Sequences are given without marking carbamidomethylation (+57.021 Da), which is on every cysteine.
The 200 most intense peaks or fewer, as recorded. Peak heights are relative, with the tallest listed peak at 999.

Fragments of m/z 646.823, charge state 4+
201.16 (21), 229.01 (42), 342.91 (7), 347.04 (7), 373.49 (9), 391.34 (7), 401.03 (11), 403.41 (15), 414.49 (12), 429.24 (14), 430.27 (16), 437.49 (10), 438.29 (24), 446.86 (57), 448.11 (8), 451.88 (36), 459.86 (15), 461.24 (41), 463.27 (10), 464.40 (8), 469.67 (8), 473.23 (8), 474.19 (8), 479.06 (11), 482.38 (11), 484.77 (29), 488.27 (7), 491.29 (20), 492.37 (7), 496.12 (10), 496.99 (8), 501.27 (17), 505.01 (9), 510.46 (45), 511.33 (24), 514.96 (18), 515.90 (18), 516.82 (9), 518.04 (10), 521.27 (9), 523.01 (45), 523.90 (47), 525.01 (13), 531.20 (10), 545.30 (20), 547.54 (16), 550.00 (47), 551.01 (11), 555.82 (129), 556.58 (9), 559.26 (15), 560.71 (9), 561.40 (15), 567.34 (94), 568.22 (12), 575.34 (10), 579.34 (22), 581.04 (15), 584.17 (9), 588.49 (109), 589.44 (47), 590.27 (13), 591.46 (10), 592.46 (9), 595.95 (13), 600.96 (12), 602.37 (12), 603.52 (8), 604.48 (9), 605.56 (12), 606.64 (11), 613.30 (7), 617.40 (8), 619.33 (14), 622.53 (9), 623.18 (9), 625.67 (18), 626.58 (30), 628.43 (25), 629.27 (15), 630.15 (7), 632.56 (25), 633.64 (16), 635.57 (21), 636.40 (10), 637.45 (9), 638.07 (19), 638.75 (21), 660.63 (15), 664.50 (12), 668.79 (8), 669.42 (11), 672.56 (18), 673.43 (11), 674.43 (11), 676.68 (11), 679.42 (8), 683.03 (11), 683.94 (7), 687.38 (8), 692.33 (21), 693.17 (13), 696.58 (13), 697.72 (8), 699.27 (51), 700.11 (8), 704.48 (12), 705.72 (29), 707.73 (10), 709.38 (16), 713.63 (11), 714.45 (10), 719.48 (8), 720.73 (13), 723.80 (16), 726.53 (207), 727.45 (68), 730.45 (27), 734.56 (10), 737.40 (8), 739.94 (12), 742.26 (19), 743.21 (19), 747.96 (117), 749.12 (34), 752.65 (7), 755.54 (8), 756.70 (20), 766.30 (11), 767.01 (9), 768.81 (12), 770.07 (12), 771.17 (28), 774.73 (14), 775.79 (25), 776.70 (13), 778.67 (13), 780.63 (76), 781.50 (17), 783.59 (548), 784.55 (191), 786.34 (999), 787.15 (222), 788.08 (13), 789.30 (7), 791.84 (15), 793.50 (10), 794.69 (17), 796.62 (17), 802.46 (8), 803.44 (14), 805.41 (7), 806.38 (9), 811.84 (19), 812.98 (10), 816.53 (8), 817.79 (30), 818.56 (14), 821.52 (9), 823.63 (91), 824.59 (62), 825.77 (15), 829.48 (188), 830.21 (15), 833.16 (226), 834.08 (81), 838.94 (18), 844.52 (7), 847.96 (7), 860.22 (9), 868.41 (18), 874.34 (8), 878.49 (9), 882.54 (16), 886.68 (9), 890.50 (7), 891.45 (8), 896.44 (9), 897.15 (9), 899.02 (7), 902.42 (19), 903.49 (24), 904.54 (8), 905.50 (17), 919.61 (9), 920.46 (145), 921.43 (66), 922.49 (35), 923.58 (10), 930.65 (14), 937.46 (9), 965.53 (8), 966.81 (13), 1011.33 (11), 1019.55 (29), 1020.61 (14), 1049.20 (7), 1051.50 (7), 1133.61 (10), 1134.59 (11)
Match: VEDFKDSVVNYLEQLMENQKR (0.99)
Theoretical neutral mass: 2583.2639 Da | Matched intensity: 49% | Backbone bonds with an ion: 9 of 20 | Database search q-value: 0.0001 | Measured neutral mass: 2583.263 Da | Order not shown by the fragments: K5-V8, Y11-L12, Q14-R21
Fragment assignments: 201.16: a2 | 229.01: b2 | 491.29: b4 | 492.37: b4 isotope | 510.46: b9^2 | 523.90: y8^2 | 555.82: y13^3 | 567.34: b10^2 | 588.49: y9^2 | 726.53: y11^2 | 747.96: y18^3 | 783.59: y12^2 | 786.34: y19^3 | 829.48: y20^3 | 833.16: y13^2 | 903.49: b8-NH3 | 904.54: b8-NH3 isotope | 920.46: b8 | 921.43: b8 isotope | 1019.55: b9 | 1020.61: b9 isotope

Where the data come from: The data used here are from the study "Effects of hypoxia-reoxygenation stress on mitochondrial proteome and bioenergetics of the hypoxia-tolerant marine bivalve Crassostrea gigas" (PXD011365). The material is from Magallana gigas. The sample: material: gill mitochondria; extract: phosphoprotein-enriched mitochondrial proteins. Protease used: trypsin. Fragment tolerance: 0.5 m/z.